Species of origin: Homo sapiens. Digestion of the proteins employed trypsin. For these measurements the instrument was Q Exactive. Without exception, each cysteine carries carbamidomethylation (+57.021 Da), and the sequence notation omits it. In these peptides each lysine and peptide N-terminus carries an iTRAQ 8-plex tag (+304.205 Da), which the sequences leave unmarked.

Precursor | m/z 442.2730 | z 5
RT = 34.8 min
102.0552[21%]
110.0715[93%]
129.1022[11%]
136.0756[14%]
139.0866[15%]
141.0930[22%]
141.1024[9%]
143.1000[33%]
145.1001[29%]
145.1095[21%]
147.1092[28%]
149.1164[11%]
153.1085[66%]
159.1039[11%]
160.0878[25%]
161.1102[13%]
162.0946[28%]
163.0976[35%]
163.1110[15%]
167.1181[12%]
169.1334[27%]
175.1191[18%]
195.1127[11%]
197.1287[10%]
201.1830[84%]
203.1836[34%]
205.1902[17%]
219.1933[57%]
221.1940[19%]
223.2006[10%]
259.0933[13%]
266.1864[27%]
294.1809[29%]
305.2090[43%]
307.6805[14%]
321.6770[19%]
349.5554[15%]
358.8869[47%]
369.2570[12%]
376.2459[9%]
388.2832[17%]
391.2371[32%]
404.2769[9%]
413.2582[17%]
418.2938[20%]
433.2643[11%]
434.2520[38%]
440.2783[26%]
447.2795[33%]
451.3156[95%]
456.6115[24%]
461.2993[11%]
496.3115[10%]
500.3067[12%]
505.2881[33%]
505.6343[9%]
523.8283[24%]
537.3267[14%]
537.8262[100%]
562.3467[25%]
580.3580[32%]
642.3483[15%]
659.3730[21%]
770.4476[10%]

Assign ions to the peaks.
537.8262 b4^2+; 451.3156 y1; 110.0715 immonium H; 358.8869 b4^3+; 305.2090 tag ion; 434.2520 b1; 505.2881 b2; 391.2371 b5^3+; 580.3580 y2; 294.1809 int PPV; 562.3467 y2-H2O; 456.6115 b7^3+; 102.0552 immonium E; 321.6770 b3^2+; 642.3483 b3; 505.6343 b8^3+

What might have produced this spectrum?
EAHKPPVFIEK [almost certain]